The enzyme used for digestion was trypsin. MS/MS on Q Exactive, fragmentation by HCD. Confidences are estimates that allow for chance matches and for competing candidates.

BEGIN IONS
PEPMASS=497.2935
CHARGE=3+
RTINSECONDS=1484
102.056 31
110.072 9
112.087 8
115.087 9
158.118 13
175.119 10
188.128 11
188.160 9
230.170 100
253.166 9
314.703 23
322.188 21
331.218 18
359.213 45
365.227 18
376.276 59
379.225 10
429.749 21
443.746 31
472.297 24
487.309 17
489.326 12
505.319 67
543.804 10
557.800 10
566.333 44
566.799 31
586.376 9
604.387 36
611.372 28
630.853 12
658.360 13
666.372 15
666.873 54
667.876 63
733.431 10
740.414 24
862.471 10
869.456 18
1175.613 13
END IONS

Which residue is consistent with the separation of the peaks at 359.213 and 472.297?
The step is 113.084; leucine or isoleucine (L/I) has residue mass 113.084 and matches it.

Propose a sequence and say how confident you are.
[+229.1629]-ELREEVEK[+229.1629] 0.99

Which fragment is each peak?
102.056 Imm-E | 112.087 Imm-R-NH3 | 230.170 cleaved tag | 253.166 y2^2 | 314.703 b3^2 | 331.218 a1 | 359.213 b1 | 376.276 y1 | 379.225 b4^2 | 443.746 b5^2 | 472.297 b2 | 487.309 y2-H2O | 505.319 y2 | 557.800 b7^2 | 566.333 y7^2 | 586.376 y3-H2O | 604.387 y3 | 611.372 b3-NH3 | 733.431 y4 | 740.414 b4-NH3 | 862.471 y5 | 869.456 b5-NH3

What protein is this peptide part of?
Kinesin-like protein KIF13A (Kif13a, Q9EQW7), residues 369 to 376.

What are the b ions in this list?
b1, b2, b3, b4, b5 and b7.

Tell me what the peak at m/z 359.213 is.
m/z 359.213 is assigned as b1, that is, the first residue (E), charge 1+.

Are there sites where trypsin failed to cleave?
1, after R3.